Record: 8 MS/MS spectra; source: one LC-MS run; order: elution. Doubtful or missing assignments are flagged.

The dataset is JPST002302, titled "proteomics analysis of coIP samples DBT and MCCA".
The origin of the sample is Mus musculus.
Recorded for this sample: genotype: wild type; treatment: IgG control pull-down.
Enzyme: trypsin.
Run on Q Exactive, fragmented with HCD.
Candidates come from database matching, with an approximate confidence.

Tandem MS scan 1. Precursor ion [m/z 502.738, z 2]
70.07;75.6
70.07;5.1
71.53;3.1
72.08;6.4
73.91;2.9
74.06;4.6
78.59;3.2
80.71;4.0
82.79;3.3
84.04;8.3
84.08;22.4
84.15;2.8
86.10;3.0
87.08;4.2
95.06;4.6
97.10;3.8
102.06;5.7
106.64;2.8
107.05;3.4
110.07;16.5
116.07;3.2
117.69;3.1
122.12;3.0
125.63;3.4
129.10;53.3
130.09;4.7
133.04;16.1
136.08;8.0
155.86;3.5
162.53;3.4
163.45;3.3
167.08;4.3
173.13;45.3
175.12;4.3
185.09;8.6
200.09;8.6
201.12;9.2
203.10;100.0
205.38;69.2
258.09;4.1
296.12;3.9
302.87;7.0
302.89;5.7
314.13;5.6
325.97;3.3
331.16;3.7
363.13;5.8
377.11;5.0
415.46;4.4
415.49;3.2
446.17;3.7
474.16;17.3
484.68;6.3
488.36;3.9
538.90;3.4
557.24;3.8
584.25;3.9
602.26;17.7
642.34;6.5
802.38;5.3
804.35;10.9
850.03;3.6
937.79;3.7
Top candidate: no peptide assigned

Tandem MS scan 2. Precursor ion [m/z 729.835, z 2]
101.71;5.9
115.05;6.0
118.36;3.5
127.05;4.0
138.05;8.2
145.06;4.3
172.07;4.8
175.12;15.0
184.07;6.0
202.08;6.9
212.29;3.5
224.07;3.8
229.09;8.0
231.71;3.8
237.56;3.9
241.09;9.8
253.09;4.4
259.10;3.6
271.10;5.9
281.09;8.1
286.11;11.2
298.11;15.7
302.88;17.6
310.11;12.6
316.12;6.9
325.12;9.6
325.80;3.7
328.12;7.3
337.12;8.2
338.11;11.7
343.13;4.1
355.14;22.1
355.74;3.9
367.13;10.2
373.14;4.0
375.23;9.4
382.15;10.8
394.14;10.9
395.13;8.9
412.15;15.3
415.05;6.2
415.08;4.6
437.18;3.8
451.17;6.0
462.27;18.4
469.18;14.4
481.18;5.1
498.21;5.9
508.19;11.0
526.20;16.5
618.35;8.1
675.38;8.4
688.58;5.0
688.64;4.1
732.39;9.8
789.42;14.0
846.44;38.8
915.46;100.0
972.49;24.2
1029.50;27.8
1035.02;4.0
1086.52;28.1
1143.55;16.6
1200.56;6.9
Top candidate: not identified

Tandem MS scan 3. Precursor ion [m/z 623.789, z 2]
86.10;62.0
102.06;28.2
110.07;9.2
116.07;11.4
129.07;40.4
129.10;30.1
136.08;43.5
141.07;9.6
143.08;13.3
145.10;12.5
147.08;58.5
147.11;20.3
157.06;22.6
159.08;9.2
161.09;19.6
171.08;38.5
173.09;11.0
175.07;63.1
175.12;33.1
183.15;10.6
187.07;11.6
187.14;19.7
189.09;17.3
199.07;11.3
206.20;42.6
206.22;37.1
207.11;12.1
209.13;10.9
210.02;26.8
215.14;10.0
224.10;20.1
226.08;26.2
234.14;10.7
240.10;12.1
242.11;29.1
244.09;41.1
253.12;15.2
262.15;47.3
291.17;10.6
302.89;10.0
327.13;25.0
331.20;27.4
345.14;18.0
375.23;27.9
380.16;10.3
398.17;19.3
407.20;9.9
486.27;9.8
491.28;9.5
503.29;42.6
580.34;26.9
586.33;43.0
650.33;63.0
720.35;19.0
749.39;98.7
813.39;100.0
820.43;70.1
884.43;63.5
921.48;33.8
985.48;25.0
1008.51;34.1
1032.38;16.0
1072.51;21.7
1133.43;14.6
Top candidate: SSSTAYM[Oxidation]QLSR 0.99
Elemental formula: C50H83N15O20S
Theoretical neutral mass: 1245.5660 Da
Matched intensity: 63%
Labelled peaks:
mz,ion
86.10,imm L/I
136.08,imm Y
145.10,internal TA-CO
147.08,a2
157.06,b2-H2O
161.09,internal ST-CO
171.08,internal ST-H2O
173.09,internal TA
175.07,b2
175.12,y1
189.09,internal ST
244.09,b3-H2O
262.15,y2
345.14,b4-H2O
375.23,y3
407.20,y6 2+
486.27,y4-NH3
503.29,y4
586.33,y5-CH4SO
650.33,y5
749.39,y6-CH4SO
813.39,y6
820.43,y7-CH4SO
884.43,y7
921.48,y8-CH4SO
985.48,y8
1008.51,y9-CH4SO
1072.51,y9

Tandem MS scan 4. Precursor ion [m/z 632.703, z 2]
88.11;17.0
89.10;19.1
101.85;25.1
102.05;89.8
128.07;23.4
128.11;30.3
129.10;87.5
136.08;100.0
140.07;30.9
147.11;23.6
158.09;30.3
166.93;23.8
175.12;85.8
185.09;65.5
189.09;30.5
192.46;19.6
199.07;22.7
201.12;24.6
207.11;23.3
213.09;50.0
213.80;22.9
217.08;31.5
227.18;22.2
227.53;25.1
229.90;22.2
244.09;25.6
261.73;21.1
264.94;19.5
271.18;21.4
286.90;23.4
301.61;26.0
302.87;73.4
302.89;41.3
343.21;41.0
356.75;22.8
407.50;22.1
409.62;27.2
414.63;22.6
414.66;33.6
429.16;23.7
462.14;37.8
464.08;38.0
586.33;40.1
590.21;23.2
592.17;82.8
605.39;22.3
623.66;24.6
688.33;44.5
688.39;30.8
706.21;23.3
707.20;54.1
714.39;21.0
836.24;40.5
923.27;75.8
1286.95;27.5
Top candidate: unknown

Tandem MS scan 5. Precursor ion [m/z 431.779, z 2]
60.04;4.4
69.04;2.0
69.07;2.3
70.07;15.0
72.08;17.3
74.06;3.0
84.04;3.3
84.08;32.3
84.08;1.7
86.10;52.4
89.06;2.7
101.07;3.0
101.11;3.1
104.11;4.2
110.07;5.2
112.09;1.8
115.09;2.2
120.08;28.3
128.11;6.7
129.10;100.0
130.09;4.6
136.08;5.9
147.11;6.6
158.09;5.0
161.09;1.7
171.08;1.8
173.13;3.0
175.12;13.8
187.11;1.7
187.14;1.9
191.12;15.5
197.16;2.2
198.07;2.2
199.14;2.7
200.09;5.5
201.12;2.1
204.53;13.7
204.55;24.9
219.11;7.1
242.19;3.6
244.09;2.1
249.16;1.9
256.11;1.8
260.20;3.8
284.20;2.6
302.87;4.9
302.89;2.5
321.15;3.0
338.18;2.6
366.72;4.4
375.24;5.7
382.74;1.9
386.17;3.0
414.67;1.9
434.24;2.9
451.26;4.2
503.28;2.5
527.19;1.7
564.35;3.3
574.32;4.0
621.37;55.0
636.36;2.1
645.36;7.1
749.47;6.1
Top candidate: IKGILYR 0.95
Elemental formula: C41H71N11O9
Theoretical neutral mass: 861.5436 Da
Matched intensity: 38%
Protein match: ATP synthase F(1) complex subunit gamma, mitochondrial (Atp5f1c, Q91VR2)
Labelled peaks:
mz,ion
84.08,imm K-NH3
86.10,imm L/I
101.11,imm K
112.09,imm R-NH3
136.08,imm Y
158.09,y1-NH3
175.12,y1
242.19,b2
284.20,internal GIL
321.15,y2-NH3
338.18,y2
366.72,y6-NH3 2+
375.24,y6 2+
434.24,y3-NH3
451.26,y3
564.35,y4
621.37,y5
749.47,y6

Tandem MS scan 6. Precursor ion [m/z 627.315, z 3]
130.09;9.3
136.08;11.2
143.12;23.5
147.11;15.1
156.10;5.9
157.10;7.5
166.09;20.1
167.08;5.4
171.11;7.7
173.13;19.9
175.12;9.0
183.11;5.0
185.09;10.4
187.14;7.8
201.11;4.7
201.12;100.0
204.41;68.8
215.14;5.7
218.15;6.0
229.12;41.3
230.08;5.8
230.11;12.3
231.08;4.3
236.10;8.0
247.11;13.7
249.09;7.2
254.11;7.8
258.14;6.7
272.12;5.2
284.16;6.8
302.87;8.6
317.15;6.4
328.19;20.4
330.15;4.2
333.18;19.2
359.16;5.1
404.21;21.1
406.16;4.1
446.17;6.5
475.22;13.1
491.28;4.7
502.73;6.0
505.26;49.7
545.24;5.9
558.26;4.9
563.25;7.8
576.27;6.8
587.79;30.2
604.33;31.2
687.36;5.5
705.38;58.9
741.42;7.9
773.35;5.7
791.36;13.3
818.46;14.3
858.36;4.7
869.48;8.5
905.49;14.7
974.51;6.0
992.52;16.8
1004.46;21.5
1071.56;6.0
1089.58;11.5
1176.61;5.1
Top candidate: DIVM[Oxidation]TQSPSSLTVTAGEK 0.99
Elemental formula: C78H134N20O31S
Theoretical neutral mass: 1878.9245 Da
Matched intensity: 65%
Protein match: Immunoglobulin kappa variable 8-19 (Igkv8-19, A0A0G2JFN8)
Labelled peaks:
mz,ion
130.09,y1-NH3
147.11,y1
157.10,internal SP-CO
167.08,internal SP-H2O
185.09,internal SP
187.14,internal LT-CO
201.12,a2
215.14,internal LT
229.12,b2
230.11,internal TQ
231.08,internal M[Oxidation]T-H2O
247.11,internal VM[Oxidation]
249.09,internal M[Oxidation]T
254.11,internal SPS-H2O
258.14,y2-H2O
272.12,internal SPS
317.15,internal TQS
328.19,b3
333.18,y3
359.16,internal SPSS
404.21,y4
475.22,b4
505.26,y5
558.26,b5-H2O
576.27,b5
604.33,y6
687.36,y7-H2O
705.38,y7
773.35,b7-H2O
791.36,b7
818.46,y8
905.49,y9
974.51,y10-H2O
992.52,y10
1071.56,y11-H2O
1089.58,y11
1176.61,y12

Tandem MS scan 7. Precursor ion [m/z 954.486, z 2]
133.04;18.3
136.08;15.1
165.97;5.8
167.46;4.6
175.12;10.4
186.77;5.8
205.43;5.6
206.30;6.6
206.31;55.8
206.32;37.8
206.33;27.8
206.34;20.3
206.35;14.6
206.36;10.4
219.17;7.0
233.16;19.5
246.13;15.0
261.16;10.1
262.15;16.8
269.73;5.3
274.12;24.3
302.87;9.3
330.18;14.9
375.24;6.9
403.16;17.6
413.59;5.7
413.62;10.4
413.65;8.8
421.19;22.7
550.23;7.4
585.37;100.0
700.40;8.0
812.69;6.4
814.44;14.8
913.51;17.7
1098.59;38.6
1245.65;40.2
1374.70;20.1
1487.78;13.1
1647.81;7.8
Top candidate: FLC[Carbamidomethyl]LEFGQVNDPLISR 0.99
Elemental formula: C86H134N22O25S
Theoretical neutral mass: 1906.9611 Da
Matched intensity: 61%
Protein match: 2-methoxy-6-polyprenyl-1,4-benzoquinol methylase, mitochondrial (Coq5, Q9CXI0)
Labelled peaks:
mz,ion
133.04,imm C(cam)
175.12,y1
233.16,a2
246.13,internal LC[Carbamidomethyl]-CO
261.16,b2
262.15,y2
274.12,internal LC[Carbamidomethyl]
375.24,y3
403.16,internal C[Carbamidomethyl]LE
421.19,b3
550.23,internal C[Carbamidomethyl]LEF
585.37,y5
700.40,y6
814.44,y7
913.51,y8
1098.59,y10
1245.65,y11
1374.70,y12
1487.78,y13
1647.81,y14

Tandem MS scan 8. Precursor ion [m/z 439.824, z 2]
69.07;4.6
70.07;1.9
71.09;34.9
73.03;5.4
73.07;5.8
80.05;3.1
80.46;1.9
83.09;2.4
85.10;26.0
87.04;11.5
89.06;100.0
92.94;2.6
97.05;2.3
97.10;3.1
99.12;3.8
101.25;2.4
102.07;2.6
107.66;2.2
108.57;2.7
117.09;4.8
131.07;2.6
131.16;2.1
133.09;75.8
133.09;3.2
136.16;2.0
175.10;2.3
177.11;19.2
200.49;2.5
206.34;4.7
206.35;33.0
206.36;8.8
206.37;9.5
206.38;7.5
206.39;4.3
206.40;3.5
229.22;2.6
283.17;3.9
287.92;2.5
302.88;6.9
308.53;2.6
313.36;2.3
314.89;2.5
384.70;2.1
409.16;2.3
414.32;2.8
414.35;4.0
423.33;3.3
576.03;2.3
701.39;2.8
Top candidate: unidentified